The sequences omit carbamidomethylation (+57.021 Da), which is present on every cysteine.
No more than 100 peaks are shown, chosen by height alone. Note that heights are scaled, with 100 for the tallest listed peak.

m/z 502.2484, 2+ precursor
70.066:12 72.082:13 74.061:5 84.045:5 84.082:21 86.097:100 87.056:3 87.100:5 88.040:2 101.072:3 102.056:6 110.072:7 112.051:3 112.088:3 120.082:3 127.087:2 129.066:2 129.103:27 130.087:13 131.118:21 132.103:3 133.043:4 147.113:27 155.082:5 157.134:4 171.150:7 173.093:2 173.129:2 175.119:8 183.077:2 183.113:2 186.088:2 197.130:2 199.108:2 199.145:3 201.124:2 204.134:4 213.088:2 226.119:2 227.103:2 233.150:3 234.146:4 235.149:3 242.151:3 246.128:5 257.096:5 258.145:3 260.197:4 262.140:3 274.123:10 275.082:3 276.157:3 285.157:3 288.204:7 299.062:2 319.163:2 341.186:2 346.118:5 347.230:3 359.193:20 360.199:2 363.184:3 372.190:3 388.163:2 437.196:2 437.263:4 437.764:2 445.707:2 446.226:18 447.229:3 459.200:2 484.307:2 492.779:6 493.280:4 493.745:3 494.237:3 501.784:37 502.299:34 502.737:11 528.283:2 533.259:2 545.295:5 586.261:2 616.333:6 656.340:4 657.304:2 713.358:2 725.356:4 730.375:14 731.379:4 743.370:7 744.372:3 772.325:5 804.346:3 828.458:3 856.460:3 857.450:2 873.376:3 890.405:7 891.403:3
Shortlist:
1. ICNAVSPDK, probability 99%
Modified residues: only the fixed ones
Elemental formula: C41H70N12O15S
Precursor error: +1.8 ppm
Species: Homo sapiens
Residues whose order the peaks leave open: none
Fragment ions: 70.066 is imm. P | 72.082 is imm. V | 84.082 is imm. K-NH3 | 86.097 is imm. L/I | 87.056 is imm. N | 87.100 is imm. L/I isotope | 88.040 is imm. D | 129.103 is y1-H2O | 130.087 is y1-NH3 | 133.043 is imm. C(cam) | 147.113 is y1 | 186.088 is NA internal | 213.088 is PD internal | 246.128 is a2 | 258.145 is AVS internal | 262.140 is y2 | 274.123 is b2 | 275.082 is CN internal | 285.157 is NAV internal | 341.186 is y3-H2O | 346.118 is CNA internal | 359.193 is y3 | 360.199 is y3 isotope | 372.190 is NAVS internal | 388.163 is b3 | 437.196 is y8-NH3 2+ | 445.707 is y8 2+ | 446.226 is y4 | 447.229 is y4 isotope | 459.200 is b4 | 545.295 is y5 | 616.333 is y6 | 730.375 is y7 | 731.379 is y7 isotope | 873.376 is y8-NH3 | 890.405 is y8 | 891.403 is y8 isotope

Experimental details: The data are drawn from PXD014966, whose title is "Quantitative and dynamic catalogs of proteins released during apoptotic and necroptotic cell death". This one is from Homo sapiens. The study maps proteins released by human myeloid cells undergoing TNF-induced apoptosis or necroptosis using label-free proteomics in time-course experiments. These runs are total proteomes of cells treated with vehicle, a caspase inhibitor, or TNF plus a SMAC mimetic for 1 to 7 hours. Cleavage enzyme: trypsin. Fragmentation type: HCD.